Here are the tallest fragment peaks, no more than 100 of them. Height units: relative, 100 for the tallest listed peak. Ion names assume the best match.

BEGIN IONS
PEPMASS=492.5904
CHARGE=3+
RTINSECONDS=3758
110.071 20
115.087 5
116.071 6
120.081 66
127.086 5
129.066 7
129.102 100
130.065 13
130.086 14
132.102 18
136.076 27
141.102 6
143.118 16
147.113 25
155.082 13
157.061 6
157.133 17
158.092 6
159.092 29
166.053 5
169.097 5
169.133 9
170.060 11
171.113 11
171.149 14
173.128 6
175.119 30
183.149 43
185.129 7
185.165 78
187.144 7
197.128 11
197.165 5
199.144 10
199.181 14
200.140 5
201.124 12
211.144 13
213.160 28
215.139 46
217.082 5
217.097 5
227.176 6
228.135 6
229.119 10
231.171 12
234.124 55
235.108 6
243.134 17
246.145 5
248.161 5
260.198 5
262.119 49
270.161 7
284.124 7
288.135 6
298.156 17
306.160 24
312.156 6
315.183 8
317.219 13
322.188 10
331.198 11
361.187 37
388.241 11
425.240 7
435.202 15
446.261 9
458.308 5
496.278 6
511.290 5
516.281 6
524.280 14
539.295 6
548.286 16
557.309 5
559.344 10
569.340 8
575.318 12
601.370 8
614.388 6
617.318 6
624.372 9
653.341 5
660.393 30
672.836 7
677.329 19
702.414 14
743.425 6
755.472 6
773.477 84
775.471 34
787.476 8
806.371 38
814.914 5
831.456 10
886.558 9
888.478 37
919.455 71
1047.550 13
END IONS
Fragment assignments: y1 175.119, y2 306.160, y3 435.202, y4 548.286, y5 677.329, y6 806.371, y7 919.455, y8 1047.550, y8++ 524.280, y9++ 617.318, b2 243.134, b4 557.309, y1-NH3 158.092, y10-H2O++ 672.836, b4-H2O 539.295, a2 215.139, immonium W 159.092
Call: LEWKLEELEMR
ID confidence: high, 99%
Mods: none
Molecular formula: C66H106N16O20S
Calculated monoisotopic mass: 1474.7490 Da
Precursor mass error: +0.3 ppm
Measured neutral mass: 1474.749 Da
Residues whose order the peaks leave open: L1-E2

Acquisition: Cleavage enzyme: trypsin. Fragmentation was carried out by HCD, with Orbitrap Exploris 480 as the instrument.